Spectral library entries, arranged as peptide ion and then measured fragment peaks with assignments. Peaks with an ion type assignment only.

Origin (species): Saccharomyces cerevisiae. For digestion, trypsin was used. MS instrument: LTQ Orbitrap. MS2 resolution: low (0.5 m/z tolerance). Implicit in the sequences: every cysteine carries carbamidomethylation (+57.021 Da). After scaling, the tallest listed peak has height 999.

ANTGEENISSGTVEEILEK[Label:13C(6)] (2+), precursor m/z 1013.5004
395.36 64 y3
508.48 43 y4
584.34 33 b6-18
637.59 66 y5
698.40 35 b7-18
699.33 63 b7-17
766.61 185 y6
811.43 243 b8-18
812.51 419 b8-17
829.51 194 b8
865.63 66 y7
870.74 53 y16^2
898.44 66 b9-18
899.51 83 b9-17
916.52 46 b9
921.03 203 y17^2
966.59 71 y8
985.56 71 b10-18
986.50 129 b10-17
1023.65 36 y9
1092.68 33 y10-18
1110.66 267 y10
1144.66 34 b12-17
1161.73 49 b12
1179.79 91 y11-18
1197.84 999 y11
1260.69 62 b13
1310.79 143 y12
1425.05 133 y13
1518.74 51 b15
1553.97 106 y14
1613.74 72 b16-18
1631.79 122 b16
Confidence: secure